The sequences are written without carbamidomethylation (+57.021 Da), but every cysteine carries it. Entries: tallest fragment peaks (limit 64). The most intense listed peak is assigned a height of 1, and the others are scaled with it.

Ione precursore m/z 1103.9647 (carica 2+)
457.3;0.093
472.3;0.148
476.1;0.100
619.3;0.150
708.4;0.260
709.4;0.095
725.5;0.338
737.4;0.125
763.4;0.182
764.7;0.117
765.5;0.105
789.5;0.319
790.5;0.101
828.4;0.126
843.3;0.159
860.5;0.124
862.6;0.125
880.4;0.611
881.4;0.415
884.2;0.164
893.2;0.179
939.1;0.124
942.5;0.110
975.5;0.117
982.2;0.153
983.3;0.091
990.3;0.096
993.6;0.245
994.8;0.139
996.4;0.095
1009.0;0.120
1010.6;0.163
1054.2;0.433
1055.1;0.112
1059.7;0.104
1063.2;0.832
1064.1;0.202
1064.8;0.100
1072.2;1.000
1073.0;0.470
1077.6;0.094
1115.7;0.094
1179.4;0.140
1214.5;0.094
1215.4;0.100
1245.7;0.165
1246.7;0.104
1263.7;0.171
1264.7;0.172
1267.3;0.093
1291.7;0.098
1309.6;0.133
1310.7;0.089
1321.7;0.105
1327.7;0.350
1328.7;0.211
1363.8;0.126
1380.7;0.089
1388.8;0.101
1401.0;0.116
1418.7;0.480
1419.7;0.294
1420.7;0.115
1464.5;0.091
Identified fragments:
472.3	y(4)+
619.3	y(5)+
708.4	b(5)+
709.4	b(5)+ M+1
737.4	a(6)+
789.5	y(7)+
790.5	y(7)+ M+1
880.4	b(7)+
881.4	b(7)+ M+1
942.5	y(8)+
975.5	b(8)-H2O+
993.6	b(8)+
996.4	y(9)-NH3+
1214.5	y(11)+
1309.6	y(12)-H2O+
1310.7	y(12)-H2O+ M+1
1327.7	y(12)+
1328.7	y(12)+ M+1
1418.7	b(12)+
1419.7	b(12)+ M+1
Shortlist:
1) FFEHFGDLSNADAVM(ox)NNPK plus a potassium ion in place of a proton (+37.956 Da), site not determined	90%

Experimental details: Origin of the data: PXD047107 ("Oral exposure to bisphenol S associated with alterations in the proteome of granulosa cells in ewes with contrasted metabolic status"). This one is from Ovis aries. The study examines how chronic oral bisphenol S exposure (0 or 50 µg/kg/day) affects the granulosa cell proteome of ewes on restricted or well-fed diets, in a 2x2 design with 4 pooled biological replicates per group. The sample: strain: Ile-de-France; material: granulosa cells from preovulatory follicles; fraction: gel band 4. Protein digestion was performed with trypsin. Measurements were performed with LTQ Orbitrap Velos as the instrument. Fragment m/z values are accurate only to about 0.5.